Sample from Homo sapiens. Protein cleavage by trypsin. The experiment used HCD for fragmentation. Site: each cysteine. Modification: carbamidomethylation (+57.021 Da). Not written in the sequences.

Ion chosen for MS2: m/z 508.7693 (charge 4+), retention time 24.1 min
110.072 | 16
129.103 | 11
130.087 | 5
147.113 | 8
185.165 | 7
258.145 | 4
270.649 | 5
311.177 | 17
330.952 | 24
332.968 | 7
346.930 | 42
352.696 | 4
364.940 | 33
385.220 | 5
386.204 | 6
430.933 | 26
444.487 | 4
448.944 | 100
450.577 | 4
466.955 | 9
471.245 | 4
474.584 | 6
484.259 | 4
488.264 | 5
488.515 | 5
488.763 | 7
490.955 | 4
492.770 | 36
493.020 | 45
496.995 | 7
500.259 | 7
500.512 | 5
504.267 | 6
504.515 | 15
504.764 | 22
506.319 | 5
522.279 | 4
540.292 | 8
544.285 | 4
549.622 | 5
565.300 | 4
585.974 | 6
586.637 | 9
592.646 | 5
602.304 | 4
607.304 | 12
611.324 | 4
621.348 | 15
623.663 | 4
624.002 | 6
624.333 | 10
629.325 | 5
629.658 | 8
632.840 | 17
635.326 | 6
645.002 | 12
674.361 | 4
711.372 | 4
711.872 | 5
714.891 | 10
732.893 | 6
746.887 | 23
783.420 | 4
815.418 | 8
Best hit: VIRHDM[Oxidation]PDRTLAAHQQK
Confidence: 99%
Next best: nothing close
Mods: oxidation on M6
Formula: C85H142N30O26S
Monoisotopic mass: 2031.0432 Da
Precursor error: +2.4 ppm
Intensity explained: 50%
Bonds covered: 10 of 16
Protein match: Orofacial cleft 1 candidate gene 1 protein (OFCC1, Q8IZS5)
Protein positions: 59-75
Species: Homo sapiens
Observed mass: 2031.048 Da
Stretches of unproven order: R3-H4, P7-A12
Peak labels:
imm. H: 110.07
y1-H2O: 129.10
y1-NH3: 130.09
y1: 147.11
a2: 185.17
y2-NH3: 258.15
y4++: 270.65
b5++: 311.18
y3-H2O: 385.22
y3-NH3: 386.20
y12+++: 471.25
b12+++: 474.58
p-CH4SO++++: 492.77
p-CH4SO++++ iso1: 493.02
p-H2O++++: 504.27
p-NH3++++: 504.52
p-NH3++++ iso1: 504.76
b4: 506.32
y4-H2O: 522.28
y4: 540.29
b15+++: 586.64
y15+++: 607.30
y5: 611.32
b5: 621.35
y11-NH3++: 624.33
b16+++: 629.33
b16+++ iso1: 629.66
y11++: 632.84
y16+++: 645.00
b12++: 711.37
b12++ iso1: 711.87
b13++: 746.89
b14++: 815.42